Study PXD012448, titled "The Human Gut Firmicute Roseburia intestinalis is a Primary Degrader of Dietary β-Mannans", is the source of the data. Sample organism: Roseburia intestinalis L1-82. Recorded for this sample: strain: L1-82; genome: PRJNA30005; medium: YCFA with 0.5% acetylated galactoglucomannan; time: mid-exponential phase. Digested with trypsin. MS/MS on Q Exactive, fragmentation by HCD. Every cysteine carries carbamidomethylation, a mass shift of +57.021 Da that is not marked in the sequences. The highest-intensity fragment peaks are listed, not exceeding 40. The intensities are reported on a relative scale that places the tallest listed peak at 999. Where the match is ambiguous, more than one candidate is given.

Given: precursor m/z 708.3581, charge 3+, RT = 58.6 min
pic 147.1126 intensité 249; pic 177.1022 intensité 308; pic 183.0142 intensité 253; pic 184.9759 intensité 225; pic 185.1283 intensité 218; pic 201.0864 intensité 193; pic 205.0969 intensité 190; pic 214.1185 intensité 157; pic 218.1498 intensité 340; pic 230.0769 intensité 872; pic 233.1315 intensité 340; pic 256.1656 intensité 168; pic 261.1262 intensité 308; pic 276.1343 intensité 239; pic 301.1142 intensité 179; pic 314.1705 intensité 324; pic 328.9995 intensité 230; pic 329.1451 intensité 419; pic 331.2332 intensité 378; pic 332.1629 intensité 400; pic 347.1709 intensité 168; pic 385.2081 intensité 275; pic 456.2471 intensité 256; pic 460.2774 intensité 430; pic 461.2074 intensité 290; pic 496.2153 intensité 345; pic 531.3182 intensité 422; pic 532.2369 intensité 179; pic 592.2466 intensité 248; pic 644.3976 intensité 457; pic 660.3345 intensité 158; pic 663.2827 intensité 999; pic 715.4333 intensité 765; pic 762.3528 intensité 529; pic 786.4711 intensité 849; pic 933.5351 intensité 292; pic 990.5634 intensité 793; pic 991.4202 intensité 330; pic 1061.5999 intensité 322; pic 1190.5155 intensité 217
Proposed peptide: M[+15.9949]LAEMAVNDAAGFAALAEIAK, probability 0.99
Error: +4.1 ppm
Intensity explained: 89%
Cleavages seen: 18 of 20
Protein match: Large ribosomal subunit protein bL20 (rplT, C7GFZ9)
Position in protein: 94-114
Organism: Roseburia intestinalis
Observed mass: 2122.052 Da
Order taken from the database: M1-L2, N8-D9
Peak labels: 147.1126 (y1), 177.1022 (internal GF-CO), 185.1283 (internal LA), 201.0864 (internal AE), 205.0969 (internal GF), 214.1185 (internal VN), 218.1498 (y2), 230.0769 (internal ND), 233.1315 (a2), 256.1656 (internal AAL), 261.1262 (b2), 276.1343 (internal AGF), 301.1142 (internal NDA), 314.1705 (internal LAE), 329.1451 (internal VND), 331.2332 (y3), 332.1629 (b3), 347.1709 (internal AAGF), 385.2081 (internal ALAE), 460.2774 (y4), 461.2074 (b4), 531.3182 (y5), 592.2466 (b5), 644.3976 (y6), 663.2827 (b6), 715.4333 (y7), 762.3528 (b7), 786.4711 (y8), 933.5351 (y9), 990.5634 (y10), 991.4202 (b9), 1061.5999 (y11), 1190.5155 (b12)